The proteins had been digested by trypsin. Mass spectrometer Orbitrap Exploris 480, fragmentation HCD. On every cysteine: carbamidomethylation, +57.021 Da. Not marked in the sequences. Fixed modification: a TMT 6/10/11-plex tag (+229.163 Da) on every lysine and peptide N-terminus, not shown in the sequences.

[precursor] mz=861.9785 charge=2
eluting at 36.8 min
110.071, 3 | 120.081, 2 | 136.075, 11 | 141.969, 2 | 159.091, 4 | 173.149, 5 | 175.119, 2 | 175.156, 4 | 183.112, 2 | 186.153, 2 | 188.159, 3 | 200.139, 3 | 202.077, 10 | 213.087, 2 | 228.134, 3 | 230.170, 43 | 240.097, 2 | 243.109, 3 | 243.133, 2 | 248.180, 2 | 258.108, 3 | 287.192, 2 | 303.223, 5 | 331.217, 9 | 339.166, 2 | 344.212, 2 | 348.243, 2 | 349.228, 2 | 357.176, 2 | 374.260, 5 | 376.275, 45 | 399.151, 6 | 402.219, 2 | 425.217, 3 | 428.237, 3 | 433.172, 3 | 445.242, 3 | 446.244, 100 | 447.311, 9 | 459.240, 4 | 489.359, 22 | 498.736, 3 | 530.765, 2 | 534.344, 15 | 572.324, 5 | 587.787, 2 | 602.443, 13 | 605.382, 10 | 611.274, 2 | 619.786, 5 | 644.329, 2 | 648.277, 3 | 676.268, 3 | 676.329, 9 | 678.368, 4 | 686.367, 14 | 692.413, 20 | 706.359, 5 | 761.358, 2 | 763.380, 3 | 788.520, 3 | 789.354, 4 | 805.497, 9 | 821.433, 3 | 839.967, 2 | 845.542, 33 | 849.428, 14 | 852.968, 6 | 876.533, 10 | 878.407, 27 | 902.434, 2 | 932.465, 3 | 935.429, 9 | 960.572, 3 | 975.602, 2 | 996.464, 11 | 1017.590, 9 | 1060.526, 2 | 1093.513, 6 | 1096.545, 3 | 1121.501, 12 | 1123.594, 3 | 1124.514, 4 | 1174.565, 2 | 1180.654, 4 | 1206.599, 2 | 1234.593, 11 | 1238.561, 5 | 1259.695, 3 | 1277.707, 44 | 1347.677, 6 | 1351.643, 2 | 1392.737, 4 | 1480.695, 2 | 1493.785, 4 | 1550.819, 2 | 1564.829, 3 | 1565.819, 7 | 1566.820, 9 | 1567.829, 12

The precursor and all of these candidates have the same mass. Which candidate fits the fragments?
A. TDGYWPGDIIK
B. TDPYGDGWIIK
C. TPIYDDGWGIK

It's B: TDPYGDGWIIK.

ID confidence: 99%
Annotated peaks: y1 +K at 376.275, y2 +I at 489.359, y3 +I at 602.443, y4 +W at 788.520, y5 +G at 845.542, y6 +D at 960.572, y7 +G at 1017.590, y8 +Y at 1180.654, y9 +P at 1277.707, y10 +D at 1392.737, b1 +T at 331.217, b2 +D at 446.244, b4 +PY at 706.359, b5 +G at 763.380, b6 +D at 878.407, b7 +G at 935.429, b8 +W at 1121.501, b9 +I at 1234.593, b10 +I at 1347.677, y9-H2O at 1259.695, b2-H2O at 428.237, a1 at 303.223, a4 at 678.368, a8 at 1093.513, a9 at 1206.599, precursor-H2O++ at 852.968, int DP at 213.087, int DPYG at 433.172, int PYGDGW at 676.268, Imm-Y at 136.075, Imm-W at 159.091, whole tag at 230.170